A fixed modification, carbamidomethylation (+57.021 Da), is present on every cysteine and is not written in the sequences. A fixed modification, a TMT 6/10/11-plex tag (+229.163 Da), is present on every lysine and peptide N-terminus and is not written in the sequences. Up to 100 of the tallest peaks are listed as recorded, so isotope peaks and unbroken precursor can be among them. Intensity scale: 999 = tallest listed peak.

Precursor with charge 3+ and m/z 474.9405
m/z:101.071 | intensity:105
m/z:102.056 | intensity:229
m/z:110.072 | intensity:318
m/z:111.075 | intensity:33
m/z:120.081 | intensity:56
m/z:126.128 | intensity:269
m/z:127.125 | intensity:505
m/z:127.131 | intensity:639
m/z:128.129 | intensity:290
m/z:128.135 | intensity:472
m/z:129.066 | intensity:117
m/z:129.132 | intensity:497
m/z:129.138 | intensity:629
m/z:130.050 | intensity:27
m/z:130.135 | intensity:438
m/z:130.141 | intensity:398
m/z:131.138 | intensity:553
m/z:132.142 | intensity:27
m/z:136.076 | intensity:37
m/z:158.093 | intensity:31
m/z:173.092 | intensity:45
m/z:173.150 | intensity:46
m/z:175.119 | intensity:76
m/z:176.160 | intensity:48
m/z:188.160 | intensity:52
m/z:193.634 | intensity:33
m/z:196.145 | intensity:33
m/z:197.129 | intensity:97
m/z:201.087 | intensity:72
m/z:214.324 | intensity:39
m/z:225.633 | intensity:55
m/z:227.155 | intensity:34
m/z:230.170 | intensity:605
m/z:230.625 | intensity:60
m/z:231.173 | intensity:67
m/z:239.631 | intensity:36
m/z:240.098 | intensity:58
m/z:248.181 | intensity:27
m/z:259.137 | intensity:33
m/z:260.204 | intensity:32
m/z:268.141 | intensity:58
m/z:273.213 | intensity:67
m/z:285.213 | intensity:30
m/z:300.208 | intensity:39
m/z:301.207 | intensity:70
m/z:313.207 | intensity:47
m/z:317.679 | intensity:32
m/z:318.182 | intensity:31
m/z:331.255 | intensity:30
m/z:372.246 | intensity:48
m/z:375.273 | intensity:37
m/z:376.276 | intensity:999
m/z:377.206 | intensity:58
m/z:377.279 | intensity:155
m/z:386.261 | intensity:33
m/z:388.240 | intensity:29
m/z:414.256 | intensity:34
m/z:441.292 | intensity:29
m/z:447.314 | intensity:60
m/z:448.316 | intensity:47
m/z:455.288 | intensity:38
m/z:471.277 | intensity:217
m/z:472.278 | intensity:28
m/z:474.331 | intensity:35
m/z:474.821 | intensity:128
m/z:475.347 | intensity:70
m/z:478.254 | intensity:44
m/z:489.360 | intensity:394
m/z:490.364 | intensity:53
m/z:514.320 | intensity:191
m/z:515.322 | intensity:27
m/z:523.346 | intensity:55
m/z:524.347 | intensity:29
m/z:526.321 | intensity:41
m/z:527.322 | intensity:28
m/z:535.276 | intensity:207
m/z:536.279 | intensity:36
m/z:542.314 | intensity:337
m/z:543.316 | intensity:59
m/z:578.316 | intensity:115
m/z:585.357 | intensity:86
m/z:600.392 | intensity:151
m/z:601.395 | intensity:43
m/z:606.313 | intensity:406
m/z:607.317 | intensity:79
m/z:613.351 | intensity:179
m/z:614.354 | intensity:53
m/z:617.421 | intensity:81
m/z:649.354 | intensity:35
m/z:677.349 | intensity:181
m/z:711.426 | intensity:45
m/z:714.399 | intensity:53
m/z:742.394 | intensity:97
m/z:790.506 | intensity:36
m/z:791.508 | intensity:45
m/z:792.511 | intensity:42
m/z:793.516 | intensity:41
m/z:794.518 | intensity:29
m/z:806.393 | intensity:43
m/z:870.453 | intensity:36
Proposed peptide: M[+15.9949]TGAAEQIK
Probability: 99%
Modifications: oxidation on M1
Elemental formula: C55[13C]8H109N13[15N]2O19S
Precursor mass error: +3.0 ppm
Intensity explained: 75%
Bonds covered: 8 of 8
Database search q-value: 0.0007
Taxon: Mus musculus
Precursor neutral mass: 1421.800 Da
Termini: one end was not made by the enzyme
Peak labels: imm Q = 101.071, imm E = 102.056, tag reporter = 126.128, tag reporter = 127.125, tag reporter = 127.131, tag reporter = 128.129, tag reporter = 128.135, tag reporter = 129.132, tag reporter = 129.138, tag reporter = 130.135, tag reporter = 130.141, tag reporter = 131.138, tag reporter isotope = 132.142, intact tag = 230.170, intact tag isotope = 231.173, y1 = 376.276, b1 = 377.206, y1 isotope = 377.279, b2-CH4SO = 414.256, b3-CH4SO = 471.277, b3-CH4SO isotope = 472.278, b2 = 478.254, y2 = 489.360, y2 isotope = 490.364, b3 = 535.276, b3 isotope = 536.279, b4-CH4SO = 542.314, b4-CH4SO isotope = 543.316, a4 = 578.316, y3-NH3 = 600.392, y3-NH3 isotope = 601.395, b4 = 606.313, b4 isotope = 607.317, b5-CH4SO = 613.351, b5-CH4SO isotope = 614.354, y3 = 617.421, a5 = 649.354, b5 = 677.349, b6-CH4SO = 742.394, b6 = 806.393, b7-CH4SO = 870.453

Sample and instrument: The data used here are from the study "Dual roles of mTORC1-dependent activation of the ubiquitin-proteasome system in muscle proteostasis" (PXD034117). Sample source (organism): Mus musculus. Conditions of this sample: material: skeletal muscle. Proteolysis: trypsin. Source instrument: Q Exactive HF.